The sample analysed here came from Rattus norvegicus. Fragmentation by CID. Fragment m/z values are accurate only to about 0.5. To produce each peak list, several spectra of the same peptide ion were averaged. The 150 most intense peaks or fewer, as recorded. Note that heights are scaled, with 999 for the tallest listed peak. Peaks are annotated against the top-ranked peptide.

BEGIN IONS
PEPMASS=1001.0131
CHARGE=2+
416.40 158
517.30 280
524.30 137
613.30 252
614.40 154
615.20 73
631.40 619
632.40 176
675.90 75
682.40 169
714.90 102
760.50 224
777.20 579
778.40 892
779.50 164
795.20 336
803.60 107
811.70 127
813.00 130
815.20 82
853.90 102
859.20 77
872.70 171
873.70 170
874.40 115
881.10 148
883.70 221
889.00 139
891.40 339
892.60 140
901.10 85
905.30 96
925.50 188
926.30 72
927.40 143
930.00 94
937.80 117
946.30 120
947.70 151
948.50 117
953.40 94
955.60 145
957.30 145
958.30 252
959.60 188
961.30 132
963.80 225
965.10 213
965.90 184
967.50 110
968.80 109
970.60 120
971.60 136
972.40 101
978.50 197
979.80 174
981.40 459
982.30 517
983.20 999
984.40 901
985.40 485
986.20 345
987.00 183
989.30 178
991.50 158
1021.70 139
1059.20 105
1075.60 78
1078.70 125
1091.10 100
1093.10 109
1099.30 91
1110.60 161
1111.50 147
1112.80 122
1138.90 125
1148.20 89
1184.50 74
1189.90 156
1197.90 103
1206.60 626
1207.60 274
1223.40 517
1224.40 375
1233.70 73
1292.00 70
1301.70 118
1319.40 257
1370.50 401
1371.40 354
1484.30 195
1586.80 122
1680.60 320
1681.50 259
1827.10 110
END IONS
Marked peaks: 416.40 [y3 +LQR] | 517.30 [y4 +T] | 631.40 [y5 +N] | 778.40 [y6 +F] | 891.40 [y7 +L] | 1206.60 [y9 +WE] | 803.60 [y13++] | 889.00 [y15++ +GN] | 524.30 [b5] | 682.40 [b7 +GT] | 795.20 [b8 +L] | 981.40 [b9 +W] | 1110.60 [b10 +E] | 1223.40 [b11 +L] | 1370.50 [b12 +F] | 613.30 [y5-H2O] | 874.40 [y7-NH3] | 1301.70 [y10-H2O] | 632.40 [y5 iso1] | 779.50 [y6 iso1] | 892.60 [y7 iso1] | 1207.60 [y9 iso1] | 1224.40 [b11 iso1] | 1371.40 [b12 iso1]
Suggested sequence: Q(-17.03)LGNQGTLWELFNTLQR
Estimated confidence: 0.99
Explained intensity: 36%; Backbone bonds with an ion: 11 of 16; Taxon: Rattus norvegicus; Order not shown by the fragments: Q1-L2, G3-N4, G6-T7, L15-R17